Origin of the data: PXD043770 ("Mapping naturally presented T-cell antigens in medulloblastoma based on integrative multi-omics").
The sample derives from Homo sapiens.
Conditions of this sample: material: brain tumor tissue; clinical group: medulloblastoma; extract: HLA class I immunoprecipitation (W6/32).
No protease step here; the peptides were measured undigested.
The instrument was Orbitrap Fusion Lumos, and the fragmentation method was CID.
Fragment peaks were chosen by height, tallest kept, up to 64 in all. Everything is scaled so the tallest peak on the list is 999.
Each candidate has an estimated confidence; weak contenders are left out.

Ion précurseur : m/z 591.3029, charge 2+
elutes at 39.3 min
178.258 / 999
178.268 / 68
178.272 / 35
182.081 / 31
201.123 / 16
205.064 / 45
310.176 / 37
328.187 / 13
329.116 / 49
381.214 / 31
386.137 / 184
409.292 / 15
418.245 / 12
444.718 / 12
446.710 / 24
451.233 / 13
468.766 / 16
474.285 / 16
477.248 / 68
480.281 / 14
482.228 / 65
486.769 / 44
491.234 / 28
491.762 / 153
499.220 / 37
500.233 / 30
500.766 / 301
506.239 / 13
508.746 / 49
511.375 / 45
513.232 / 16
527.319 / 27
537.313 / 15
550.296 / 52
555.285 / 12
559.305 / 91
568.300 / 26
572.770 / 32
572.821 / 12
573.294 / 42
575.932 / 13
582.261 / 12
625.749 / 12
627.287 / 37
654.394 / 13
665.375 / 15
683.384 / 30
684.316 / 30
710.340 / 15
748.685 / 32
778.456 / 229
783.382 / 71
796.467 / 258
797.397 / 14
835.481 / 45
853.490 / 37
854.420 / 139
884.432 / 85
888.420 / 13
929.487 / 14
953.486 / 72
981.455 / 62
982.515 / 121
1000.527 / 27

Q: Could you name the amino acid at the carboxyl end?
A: Tyrosine, written Y.

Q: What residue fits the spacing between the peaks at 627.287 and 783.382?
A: Observed 156.095, residue mass 156.101, matched to arginine (R).

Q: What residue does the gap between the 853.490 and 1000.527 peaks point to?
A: They sit 147.037 apart, and that matches methionine (M) with oxidation (residue mass 147.035).

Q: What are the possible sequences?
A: EVVARQLGM(+15.99)Y, 99%

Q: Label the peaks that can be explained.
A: 182.081 [y(1)] | 201.123 [a(2)] | 205.064 [internal-GM(+15.99)] | 310.176 [b(3)-H2O] | 328.187 [b(3)] | 329.116 [y(2)] | 381.214 [b(4)-H2O] | 386.137 [y(3)] | 418.245 [b(8)-H2O 2+] | 477.248 [y(8) 2+] | 491.762 [b(9)-H2O 2+] | 499.220 [y(4)] | 500.766 [b(9) 2+] | 537.313 [b(5)-H2O] | 559.305 [prec-CH4SO 2+] | 627.287 [y(5)] | 665.375 [b(6)-H2O] | 683.384 [b(6)] | 778.456 [b(7)-H2O] | 783.382 [y(6)] | 796.467 [b(7)] | 835.481 [b(8)-H2O] | 853.490 [b(8)] | 854.420 [y(7)] | 953.486 [y(8)] | 982.515 [b(9)-H2O] | 1000.527 [b(9)]

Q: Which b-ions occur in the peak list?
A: b3, b6, b7, b8 and b9.